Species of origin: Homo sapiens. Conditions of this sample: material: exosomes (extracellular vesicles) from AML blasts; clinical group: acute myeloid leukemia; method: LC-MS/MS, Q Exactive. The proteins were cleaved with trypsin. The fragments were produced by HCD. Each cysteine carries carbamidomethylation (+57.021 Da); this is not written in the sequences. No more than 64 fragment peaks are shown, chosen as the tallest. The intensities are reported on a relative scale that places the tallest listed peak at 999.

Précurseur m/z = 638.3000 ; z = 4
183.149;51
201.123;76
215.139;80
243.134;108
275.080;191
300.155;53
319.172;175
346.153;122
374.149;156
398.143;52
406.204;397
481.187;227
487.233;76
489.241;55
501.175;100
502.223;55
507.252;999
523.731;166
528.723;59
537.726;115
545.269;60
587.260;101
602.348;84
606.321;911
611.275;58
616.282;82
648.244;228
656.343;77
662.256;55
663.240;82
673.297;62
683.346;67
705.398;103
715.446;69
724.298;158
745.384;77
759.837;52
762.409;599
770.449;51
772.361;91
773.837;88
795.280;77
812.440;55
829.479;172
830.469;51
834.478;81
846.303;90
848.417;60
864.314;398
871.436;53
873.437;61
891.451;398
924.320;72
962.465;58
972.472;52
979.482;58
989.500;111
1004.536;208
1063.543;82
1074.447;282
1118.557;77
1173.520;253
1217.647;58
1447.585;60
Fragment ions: y3 = 319.17 | y4 = 406.20 | y5 = 507.25 | y6 = 606.32 | y8 = 762.41 | y9 = 891.45 | y10 = 1004.54 | y13 = 1217.65 | b6 = 663.24 | b9 = 864.31 | b10^2+ = 481.19 | b11 = 1074.45 | b11^2+ = 537.73 | b12 = 1173.52 | b12^2+ = 587.26 | b15 = 1447.59 | b15^2+ = 724.30 | b16^2+ = 773.84 | y5-18 = 489.24 | y8-17 = 745.38 | y9-18 = 873.44 | b9-18 = 846.30 | b11-18^2+ = 528.72 | int(VT) = 201.12 | int(LE-28) = 215.14 | int(LE) = 243.13 | int(CGG) = 275.08 | int(LEG) = 300.16 | int(CKG) = 346.15 | int(VCGG) = 374.15
Interpretation: DSCKGDSGGPLVCGGVLEGVVTSGSR
Confidence: 99%
Not ruled out: none close
PTMs: only the fixed ones
Intensity explained: 71%
Source protein: Complement factor D (CFD, P00746)
Organism: Homo sapiens